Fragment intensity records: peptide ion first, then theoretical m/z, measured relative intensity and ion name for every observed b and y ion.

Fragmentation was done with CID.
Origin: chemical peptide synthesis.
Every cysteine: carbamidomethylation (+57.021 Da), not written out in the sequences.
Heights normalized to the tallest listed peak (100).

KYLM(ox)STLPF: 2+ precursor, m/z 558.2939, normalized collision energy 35
mass=263.139, height=75 y_2
mass=376.223, height=3 y_3
mass=405.250, height=2 b_3
mass=475.754, height=9 b_8^2+
mass=552.285, height=2 b_4
mass=639.317, height=1 b_5
mass=711.338, height=2 y_6
mass=740.365, height=4 b_6
mass=853.449, height=100 b_7

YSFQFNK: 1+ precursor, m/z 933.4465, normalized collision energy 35
mass=261.156, height=3 y_2
mass=398.171, height=16 b_3
mass=408.224, height=90 y_3
mass=526.230, height=49 b_4
mass=536.283, height=47 y_4
mass=673.298, height=71 b_5
mass=683.351, height=100 y_5
mass=770.383, height=72 y_6
mass=787.341, height=50 b_6

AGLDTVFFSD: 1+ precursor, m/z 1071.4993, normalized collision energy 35
mass=357.177, height=9 b_4
mass=458.225, height=5 b_5
mass=515.214, height=7 y_4
mass=557.293, height=32 b_6
mass=614.282, height=5 y_5
mass=704.361, height=46 b_7
mass=715.330, height=6 y_6
mass=830.357, height=3 y_7
mass=851.430, height=100 b_8
mass=938.462, height=49 b_9
mass=943.441, height=4 y_8

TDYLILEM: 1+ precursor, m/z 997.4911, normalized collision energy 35
mass=380.145, height=3 b_3
mass=493.229, height=12 b_4
mass=505.269, height=7 y_4
mass=606.313, height=39 b_5
mass=618.353, height=5 y_5
mass=719.397, height=43 b_6
mass=781.416, height=4 y_6
mass=848.440, height=100 b_7